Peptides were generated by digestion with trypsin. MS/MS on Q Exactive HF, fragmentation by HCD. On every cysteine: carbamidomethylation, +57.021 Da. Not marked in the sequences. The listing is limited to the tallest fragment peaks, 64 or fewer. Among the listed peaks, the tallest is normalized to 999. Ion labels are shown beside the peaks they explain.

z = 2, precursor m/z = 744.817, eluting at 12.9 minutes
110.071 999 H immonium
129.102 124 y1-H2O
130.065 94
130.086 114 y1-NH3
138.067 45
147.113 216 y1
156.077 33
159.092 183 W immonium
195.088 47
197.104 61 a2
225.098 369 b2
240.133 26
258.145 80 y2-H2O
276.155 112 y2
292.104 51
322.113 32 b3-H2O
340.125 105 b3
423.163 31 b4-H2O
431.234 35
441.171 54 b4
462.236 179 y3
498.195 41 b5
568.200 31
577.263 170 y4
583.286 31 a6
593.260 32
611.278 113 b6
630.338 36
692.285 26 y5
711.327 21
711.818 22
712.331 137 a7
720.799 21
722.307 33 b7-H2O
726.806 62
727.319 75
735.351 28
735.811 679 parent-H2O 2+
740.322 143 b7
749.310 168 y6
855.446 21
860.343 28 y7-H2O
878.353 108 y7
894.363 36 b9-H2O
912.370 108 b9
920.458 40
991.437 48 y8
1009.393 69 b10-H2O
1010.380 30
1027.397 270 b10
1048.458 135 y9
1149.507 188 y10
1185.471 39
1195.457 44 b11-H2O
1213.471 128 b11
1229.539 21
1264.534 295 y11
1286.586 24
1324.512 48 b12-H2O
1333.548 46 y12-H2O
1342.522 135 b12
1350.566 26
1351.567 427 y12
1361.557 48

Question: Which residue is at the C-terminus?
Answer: Lysine (K)

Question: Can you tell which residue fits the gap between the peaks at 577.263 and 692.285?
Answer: Observed 115.022, residue mass 115.027, matched to aspartate (D).

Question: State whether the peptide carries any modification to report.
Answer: No, none.

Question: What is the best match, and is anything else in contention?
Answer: HSDTGLEGDDWEK
Estimated confidence: high

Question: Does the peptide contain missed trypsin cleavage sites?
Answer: It has none.